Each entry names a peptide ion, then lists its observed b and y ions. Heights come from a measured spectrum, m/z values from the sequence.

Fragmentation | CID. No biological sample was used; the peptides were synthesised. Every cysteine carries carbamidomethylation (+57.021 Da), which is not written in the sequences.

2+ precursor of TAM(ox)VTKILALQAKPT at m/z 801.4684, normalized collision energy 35
1. {320.127, 10} b3
2. {345.213, 12} y3
3. {381.215, 9} b7^2
4. {416.250, 10} y4
5. {419.196, 19} b4
6. {421.261, 1} y8^2
7. {473.276, 4} b9^2
8. {477.803, 1} y9^2
9. {520.244, 14} b5
10. {529.818, 8} b10^2
11. {541.850, 6} y10^2
12. {544.309, 25} y5
13. {592.374, 3} y11^2
14. {593.847, 10} b11^2
15. {629.365, 40} b12^2
16. {648.339, 10} b6
17. {657.393, 23} y6
18. {693.413, 10} b13^2
19. {715.426, 25} y13^2
20. {728.430, 47} y7
21. {741.939, 58} b14^2
22. {750.945, 17} y14^2
23. {761.423, 43} b7
24. {841.514, 19} y8
25. {874.507, 62} b8
26. {945.544, 58} b9
27. {954.598, 25} y9
28. {1058.628, 96} b10
29. {1082.693, 20} y10
30. {1183.741, 16} y11
31. {1186.686, 62} b11
32. {1257.724, 100} b12
33. {1282.809, 8} y12
34. {1385.818, 64} b13
35. {1429.845, 2} y13

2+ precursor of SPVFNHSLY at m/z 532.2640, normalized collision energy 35
1. {182.081, 21} y1
2. {185.092, 4} b2
3. {260.132, 1} y4^2
4. {284.160, 8} b3
5. {295.165, 9} y2
6. {341.669, 1} b6^2
7. {382.197, 1} y3
8. {385.185, 33} b7^2
9. {431.229, 5} b4
10. {440.222, 12} y7^2
11. {441.727, 100} b8^2
12. {488.748, 16} y8^2
13. {519.256, 3} y4
14. {545.272, 5} b5
15. {633.299, 9} y5
16. {682.331, 5} b6
17. {769.363, 13} b7
18. {780.367, 25} y6
19. {879.436, 9} y7
20. {882.447, 45} b8
21. {976.489, 1} y8

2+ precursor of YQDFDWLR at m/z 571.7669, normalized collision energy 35
1. {175.119, 2} y1
2. {288.203, 4} y2
3. {292.129, 29} b2
4. {295.158, 1} y4^2
5. {368.692, 1} y5^2
6. {407.156, 10} b3
7. {426.206, 1} y6^2
8. {474.282, 11} y3
9. {490.235, 5} y7^2
10. {554.225, 17} b4
11. {589.309, 10} y4
12. {669.251, 5} b5
13. {736.378, 17} y5
14. {851.405, 100} y6
15. {855.331, 2} b6
16. {968.415, 2} b7
17. {979.463, 3} y7

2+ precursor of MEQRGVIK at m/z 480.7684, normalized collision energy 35
1. {147.113, 13} y1
2. {260.197, 13} y2
3. {261.090, 8} b2
4. {273.129, 2} b4^2
5. {350.727, 92} y6^2
6. {351.174, 92} b6^2
7. {359.265, 7} y3
8. {389.149, 3} b3
9. {407.716, 13} b7^2
10. {415.248, 17} y7^2
11. {416.287, 35} y4
12. {545.250, 6} b4
13. {572.388, 5} y5
14. {602.271, 5} b5
15. {700.446, 16} y6
16. {701.340, 52} b6
17. {814.424, 100} b7
18. {829.489, 5} y7

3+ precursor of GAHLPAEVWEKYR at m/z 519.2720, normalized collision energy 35
1. {175.119, 5} y1
2. {190.108, 1} b4^2
3. {233.642, 4} y3^2
4. {266.125, 31} b3
5. {274.153, 1} b6^2
6. {298.164, 4} y4^2
7. {338.182, 9} y2
8. {379.209, 23} b4
9. {388.208, 3} b8^2
10. {391.203, 14} y5^2
11. {440.737, 49} y6^2
12. {466.277, 22} y3
13. {476.262, 6} b5
14. {481.248, 5} b9^2
15. {505.259, 7} y7^2
16. {540.777, 3} y8^2
17. {545.769, 2} b10^2
18. {547.299, 2} b6
19. {589.304, 100} y9^2
20. {595.320, 25} y4
21. {609.817, 2} b11^2
22. {645.846, 79} y10^2
23. {676.341, 22} b7
24. {691.349, 6} b12^2
25. {714.375, 10} y11^2
26. {775.410, 15} b8
27. {781.399, 20} y5
28. {880.468, 5} y6
29. {961.489, 2} b9
30. {1009.510, 2} y7
31. {1080.547, 1} y8
32. {1090.532, 2} b10
33. {1177.600, 1} y9
34. {1218.627, 1} b11
35. {1290.684, 1} y10

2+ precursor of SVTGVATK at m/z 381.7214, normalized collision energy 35
1. {147.113, 1} y1
2. {187.108, 33} b2
3. {209.637, 1} y4^2
4. {238.147, 1} y5^2
5. {248.160, 1} y2
6. {288.155, 7} b3
7. {288.671, 7} y6^2
8. {319.198, 2} y3
9. {338.205, 3} y7^2
10. {345.177, 1} b4
11. {418.266, 1} y4
12. {444.245, 1} b5
13. {475.287, 7} y5
14. {515.282, 1} b6
15. {576.335, 100} y6
16. {616.330, 1} b7
17. {675.404, 1} y7

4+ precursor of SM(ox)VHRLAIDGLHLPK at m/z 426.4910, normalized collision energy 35
1. {147.113, 6} y1
2. {165.441, 1} y4^3
3. {179.128, 1} y3^2
4. {203.136, 1} y5^3
5. {222.143, 1} y6^3
6. {235.075, 9} b2
7. {236.105, 2} b4^2
8. {244.166, 12} y2
9. {247.467, 16} b6^3
10. {247.658, 16} y4^2
11. {260.485, 2} y7^3
12. {271.146, 2} b7^3
13. {298.180, 4} y8^3
14. {304.200, 2} y5^2
15. {308.841, 1} b8^3
16. {314.155, 9} b5^2
17. {321.859, 3} y9^3
18. {332.711, 44} y6^2
19. {334.143, 8} b3
20. {347.183, 5} b9^3
21. {357.250, 16} y3
22. {366.190, 3} b10^3
23. {370.697, 7} b6^2
24. {390.224, 10} y7^2
25. {406.216, 41} b7^2
26. {411.587, 50} y11^3
27. {446.766, 10} y8^2
28. {449.571, 24} b12^3
29. {457.274, 42} y12^3
30. {462.758, 4} b8^2
31. {471.202, 10} b4
32. {482.285, 18} y9^2
33. {487.266, 23} b13^3
34. {490.296, 100} y13^3
35. {494.309, 10} y4
36. {520.271, 38} b9^2
37. {538.827, 14} y10^2
38. {539.308, 14} y14^3
39. {548.782, 25} b10^2
40. {605.324, 13} b11^2
41. {607.393, 3} y5
42. {616.877, 2} y11^2
43. {627.303, 2} b5
44. {664.414, 5} y6
45. {673.854, 15} b12^2
46. {685.407, 7} y12^2
47. {730.396, 8} b13^2
48. {740.387, 1} b6
49. {778.922, 1} b14^2
50. {779.441, 6} y7
51. {808.459, 1} y14^2
52. {811.424, 1} b7
53. {892.525, 1} y8
54. {963.562, 1} y9
55. {1096.557, 1} b10

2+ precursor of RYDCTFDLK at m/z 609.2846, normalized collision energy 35
1. {260.197, 28} y2
2. {298.118, 1} b4^2
3. {312.174, 1} y5^2
4. {320.172, 1} b2
5. {348.642, 1} b5^2
6. {375.224, 2} y3
7. {392.189, 1} y6^2
8. {422.176, 1} b6^2
9. {435.199, 13} b3
10. {449.702, 1} y7^2
11. {479.690, 1} b7^2
12. {522.292, 1} y4
13. {531.234, 1} y8^2
14. {536.232, 1} b8^2
15. {595.229, 2} b4
16. {623.340, 1} y5
17. {696.277, 5} b5
18. {783.371, 9} y6
19. {843.345, 5} b6
20. {898.398, 1} y7
21. {958.372, 100} b7
22. {1061.461, 1} y8
23. {1071.456, 20} b8

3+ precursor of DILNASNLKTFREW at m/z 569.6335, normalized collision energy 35
1. {205.097, 12} y1
2. {229.118, 9} b2
3. {319.158, 1} y4^2
4. {334.140, 1} y2
5. {342.202, 3} b3
6. {456.245, 2} b4
7. {485.272, 2} b9^2
8. {490.241, 2} y3
9. {490.272, 2} y7^2
10. {527.282, 3} b5
11. {547.293, 4} y8^2
12. {590.809, 6} y9^2
13. {614.314, 1} b6
14. {626.328, 6} y10^2
15. {637.309, 1} y4
16. {683.349, 29} y11^2
17. {687.380, 1} b12^2
18. {728.357, 1} b7
19. {738.357, 3} y5
20. {739.891, 100} y12^2
21. {751.902, 4} b13^2
22. {796.433, 1} y13^2
23. {841.441, 1} b8
24. {866.452, 1} y6
25. {969.536, 1} b9
26. {979.536, 1} y7
27. {1070.584, 1} b10
28. {1093.579, 1} y8
29. {1180.611, 1} y9
30. {1251.648, 1} y10
31. {1373.754, 1} b12